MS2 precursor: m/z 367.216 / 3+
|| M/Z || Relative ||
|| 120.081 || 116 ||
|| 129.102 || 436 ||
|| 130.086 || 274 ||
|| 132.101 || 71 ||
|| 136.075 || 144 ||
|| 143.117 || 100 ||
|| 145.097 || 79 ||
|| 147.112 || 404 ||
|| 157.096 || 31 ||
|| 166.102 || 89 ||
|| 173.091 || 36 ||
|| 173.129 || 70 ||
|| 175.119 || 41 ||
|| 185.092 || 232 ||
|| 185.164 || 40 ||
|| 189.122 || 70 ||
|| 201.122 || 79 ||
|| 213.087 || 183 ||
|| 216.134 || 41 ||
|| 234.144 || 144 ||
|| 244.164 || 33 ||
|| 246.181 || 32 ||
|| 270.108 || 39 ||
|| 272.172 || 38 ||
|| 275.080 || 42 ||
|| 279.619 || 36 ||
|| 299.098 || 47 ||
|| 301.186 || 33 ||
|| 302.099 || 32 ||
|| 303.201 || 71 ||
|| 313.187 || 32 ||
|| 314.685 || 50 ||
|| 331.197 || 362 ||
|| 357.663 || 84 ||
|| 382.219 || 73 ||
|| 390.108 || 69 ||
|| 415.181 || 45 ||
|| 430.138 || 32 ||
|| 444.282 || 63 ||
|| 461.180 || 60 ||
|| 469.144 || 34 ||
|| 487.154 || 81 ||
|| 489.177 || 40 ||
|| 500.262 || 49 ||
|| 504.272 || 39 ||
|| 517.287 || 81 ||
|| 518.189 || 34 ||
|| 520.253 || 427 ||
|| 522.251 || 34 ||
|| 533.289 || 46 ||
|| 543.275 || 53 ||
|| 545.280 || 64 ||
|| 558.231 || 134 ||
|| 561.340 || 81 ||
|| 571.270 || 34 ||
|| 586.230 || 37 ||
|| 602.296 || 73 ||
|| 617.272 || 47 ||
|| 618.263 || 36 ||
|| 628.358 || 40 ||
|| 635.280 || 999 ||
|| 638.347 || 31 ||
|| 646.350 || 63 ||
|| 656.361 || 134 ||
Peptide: LKDEGLLPSK (prob. 99%)
Chemical formula: C49H86N12O16 | Calculated mass: 1098.6285 Da | Observed mass: 1098.626 Da | Order not shown by the fragments: L1-G5
Peak annotations: [(147.112, "y1"), (234.144, "y2"), (331.197, "y3"), (166.102, "y3^2+"), (444.282, "y4"), (543.275, "b5"), (656.361, "b6"), (129.102, "y1-18"), (130.086, "y1-17"), (216.134, "y2-18"), (313.187, "y3-18"), (157.096, "y3-18^2+"), (638.347, "b6-18"), (302.099, "internal DEG"), (415.181, "internal DEGL")]

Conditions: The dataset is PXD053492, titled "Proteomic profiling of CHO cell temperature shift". The sample was obtained from Cricetulus griseus. Recorded for this sample: strain: CHO-K1 (monoclonal antibody producing); material: cells; medium: SFM-II; treatment: 37 °C (no shift). Protein cleavage by trypsin. Precursors were fragmented using HCD; instrument: Orbitrap Eclipse.